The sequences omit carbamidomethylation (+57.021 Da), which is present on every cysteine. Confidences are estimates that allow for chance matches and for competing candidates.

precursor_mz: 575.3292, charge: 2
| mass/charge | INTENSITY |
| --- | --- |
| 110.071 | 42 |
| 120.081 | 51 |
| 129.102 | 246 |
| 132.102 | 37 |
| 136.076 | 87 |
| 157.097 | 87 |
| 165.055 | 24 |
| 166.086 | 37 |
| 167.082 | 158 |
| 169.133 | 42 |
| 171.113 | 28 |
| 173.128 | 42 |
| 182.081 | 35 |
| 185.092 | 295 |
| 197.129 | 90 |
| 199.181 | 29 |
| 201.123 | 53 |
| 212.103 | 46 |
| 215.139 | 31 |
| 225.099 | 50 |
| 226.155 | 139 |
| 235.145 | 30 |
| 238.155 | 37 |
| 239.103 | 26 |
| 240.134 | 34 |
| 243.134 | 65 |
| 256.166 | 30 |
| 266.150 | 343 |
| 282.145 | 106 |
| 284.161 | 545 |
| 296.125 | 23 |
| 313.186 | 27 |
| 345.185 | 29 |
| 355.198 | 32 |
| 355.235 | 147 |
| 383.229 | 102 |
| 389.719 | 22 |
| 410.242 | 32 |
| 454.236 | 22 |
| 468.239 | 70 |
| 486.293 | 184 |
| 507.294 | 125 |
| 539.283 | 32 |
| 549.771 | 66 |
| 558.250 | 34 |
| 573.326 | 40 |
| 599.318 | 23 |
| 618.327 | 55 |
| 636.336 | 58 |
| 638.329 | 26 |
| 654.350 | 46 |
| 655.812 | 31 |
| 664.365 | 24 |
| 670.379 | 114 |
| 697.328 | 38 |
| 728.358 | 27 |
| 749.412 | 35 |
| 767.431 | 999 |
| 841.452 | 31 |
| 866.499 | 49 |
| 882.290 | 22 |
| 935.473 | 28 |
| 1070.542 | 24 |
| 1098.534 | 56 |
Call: PSVVPPSPKEL
Match probability: 99%
Alternative assignments: nothing close
Modifications: none
Elemental formula: C53H88N12O16
Theoretical neutral mass: 1148.6441 Da
Error: -0.2 ppm
Explained intensity: 70%
Backbone bonds with an ion: 7 of 10
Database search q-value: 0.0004
Source protein: DUF1248 domain-containing protein (CELE_F36D3.16, H9G316)
Position in protein: 20-30
Termini: one end was not made by the enzyme
Fragment matches: y1 (132.102), y4 (486.293), y5 (573.326), y6 (670.379), y7 (767.431), y8 (866.499), b2 (185.092), b3 (284.161), b4 (383.229), b7 (664.365), y2-H2O (243.134), b2-H2O (167.082), b3-H2O (266.150), a2 (157.097), a3 (256.166), a4 (355.235), int. VP-CO (169.133), int. VP (197.129), int. PK (226.155), int. PPS (282.145), int. SPK (313.186), int. PKE (355.198), int. PSPK (410.242), int. PPSPK (507.294), int. PSPKE (539.283), int. PPSPKE (636.336)

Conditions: Species sampled: Caenorhabditis elegans. Experimental condition: strain: syp-4::ha(ie29); gfp::cosa-1(meIs8); genotype: HA-tagged SYP-4, GFP-tagged COSA-1; material: meiotic nuclei from germline; time: young adult (48 hours after L1); medium: peptone-enriched nematode growth medium with E. coli OP50; treatment: bait: anti-HA antibody (SYP-4::HA); extract: anti-HA immunoprecipitation, in-gel digestion. Digestion protease: chymotrypsin.